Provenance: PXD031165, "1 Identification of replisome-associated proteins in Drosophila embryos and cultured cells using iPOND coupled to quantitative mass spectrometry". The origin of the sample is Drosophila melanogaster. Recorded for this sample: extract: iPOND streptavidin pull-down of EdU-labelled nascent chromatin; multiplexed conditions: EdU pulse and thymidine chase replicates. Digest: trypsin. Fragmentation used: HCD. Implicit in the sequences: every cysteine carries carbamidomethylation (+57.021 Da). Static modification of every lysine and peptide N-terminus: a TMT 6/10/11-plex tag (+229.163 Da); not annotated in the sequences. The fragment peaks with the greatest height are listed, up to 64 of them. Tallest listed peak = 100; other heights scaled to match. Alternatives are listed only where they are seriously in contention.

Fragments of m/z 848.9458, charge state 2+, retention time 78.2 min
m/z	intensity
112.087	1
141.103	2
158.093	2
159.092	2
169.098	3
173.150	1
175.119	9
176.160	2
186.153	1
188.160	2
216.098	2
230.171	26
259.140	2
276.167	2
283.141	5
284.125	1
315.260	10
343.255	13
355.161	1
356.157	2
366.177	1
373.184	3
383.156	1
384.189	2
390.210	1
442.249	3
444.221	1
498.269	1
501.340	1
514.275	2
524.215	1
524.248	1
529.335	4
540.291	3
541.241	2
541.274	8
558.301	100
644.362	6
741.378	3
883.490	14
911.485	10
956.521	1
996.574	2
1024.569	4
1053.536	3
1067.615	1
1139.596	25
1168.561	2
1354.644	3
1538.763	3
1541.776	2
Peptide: LWDD[Dehydrated]GIIDPANTR (0.90)
Molecular formula: C73[13C]4H118N19[15N]O23
Share of listed intensity explained: 91%
Bonds covered: 10 of 12
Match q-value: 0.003
Neutral mass: 1695.877 Da
Order not shown by the fragments: G5-I6, P9-A10
Peak labels: immonium R-NH3 112.087, int. PA-CO 141.103, y1-NH3 158.093, immonium W 159.092, int. PA 169.098, y1 175.119, int. NT 216.098, cleaved tag 230.171, y2-NH3 259.140, y2 276.167, int. PAN 283.141, int. DPA 284.125, a1 315.260, b1 343.255, y3-NH3 373.184, int. DD[Dehydrated]GI 383.156, int. PANT 384.189, y3 390.210, y4-NH3 444.221, a2 501.340, b2 529.335, y5-H2O 540.291, y5-NH3 541.274, y5 558.301, b3 644.362, b4 741.378, a6 883.490, b6 911.485, y9 956.521, a7 996.574, b7 1024.569, y10 1053.536, b8 1139.596, y11 1168.561, y12 1354.644